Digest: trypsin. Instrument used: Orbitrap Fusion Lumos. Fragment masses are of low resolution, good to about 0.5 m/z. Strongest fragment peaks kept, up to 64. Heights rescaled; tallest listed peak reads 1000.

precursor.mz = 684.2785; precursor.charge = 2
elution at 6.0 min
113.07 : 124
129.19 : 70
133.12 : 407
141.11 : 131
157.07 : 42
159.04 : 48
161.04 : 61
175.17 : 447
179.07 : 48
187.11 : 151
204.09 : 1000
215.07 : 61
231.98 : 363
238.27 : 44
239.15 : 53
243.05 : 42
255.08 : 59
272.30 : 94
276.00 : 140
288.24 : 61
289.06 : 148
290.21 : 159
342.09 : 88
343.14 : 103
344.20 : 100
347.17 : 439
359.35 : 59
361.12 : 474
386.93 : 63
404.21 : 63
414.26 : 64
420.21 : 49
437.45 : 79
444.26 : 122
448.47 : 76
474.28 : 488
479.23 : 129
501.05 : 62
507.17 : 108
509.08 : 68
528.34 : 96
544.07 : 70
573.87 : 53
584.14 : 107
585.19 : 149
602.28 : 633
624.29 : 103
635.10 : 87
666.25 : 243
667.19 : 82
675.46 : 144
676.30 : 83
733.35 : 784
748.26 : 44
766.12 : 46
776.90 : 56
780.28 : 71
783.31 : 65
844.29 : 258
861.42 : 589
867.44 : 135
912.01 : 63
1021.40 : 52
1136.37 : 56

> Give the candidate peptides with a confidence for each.
C[Carbamidomethyl]ADC[Carbamidomethyl]QMQLADR
Confidence in the match: firm

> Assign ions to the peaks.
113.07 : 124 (?)
129.19 : 70 (?)
133.12 : 407 (a1+)
141.11 : 131 (?)
157.07 : 42 (y1-H2O+)
159.04 : 48 (?)
161.04 : 61 (?)
175.17 : 447 (y1+)
179.07 : 48 (?)
187.11 : 151 (?)
204.09 : 1000 (a2+)
215.07 : 61 (b2-NH3+)
231.98 : 363 (b2+)
238.27 : 44 (?)
239.15 : 53 (?)
243.05 : 42 (?)
255.08 : 59 (?)
272.30 : 94 (?)
276.00 : 140 (?)
288.24 : 61 (?)
289.06 : 148 (?)
290.21 : 159 (y2+)
342.09 : 88 (?)
343.14 : 103 (y3-H2O+)
344.20 : 100 (?)
347.17 : 439 (b3+)
359.35 : 59 (?)
361.12 : 474 (y3+)
386.93 : 63 (?)
404.21 : 63 (?)
414.26 : 64 (?)
420.21 : 49 (?)
437.45 : 79 (?)
444.26 : 122 (?)
448.47 : 76 (?)
474.28 : 488 (y4+)
479.23 : 129 (a4+)
501.05 : 62 (?)
507.17 : 108 (b4+)
509.08 : 68 (?)
528.34 : 96 (?)
544.07 : 70 (?)
573.87 : 53 (?)
584.14 : 107 (?)
585.19 : 149 (?)
602.28 : 633 (y5+)
624.29 : 103 (?)
635.10 : 87 (b5+)
666.25 : 243 (?)
667.19 : 82 (?)
675.46 : 144 (precursor-H2O++)
676.30 : 83 (?)
733.35 : 784 (y6+)
748.26 : 44 (b6-H2O+)
766.12 : 46 (b6+)
776.90 : 56 (?)
780.28 : 71 (?)
783.31 : 65 (?)
844.29 : 258 (?)
861.42 : 589 (y7+)
867.44 : 135 (?)
912.01 : 63 (?)
1021.40 : 52 (y8+)
1136.37 : 56 (y9+)

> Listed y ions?
y1, y2, y3, y4, y5, y6, y7, y8 and y9.

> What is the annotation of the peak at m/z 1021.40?
m/z 1021.40 = y8+; the last 8 residues (CQMQLADR), charge 1+.

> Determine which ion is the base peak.
mz=204.09; ion=a2+; description=the first 2 residues (CA), charge 1+, minus CO

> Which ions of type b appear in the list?
b2, b3, b4, b5 and b6.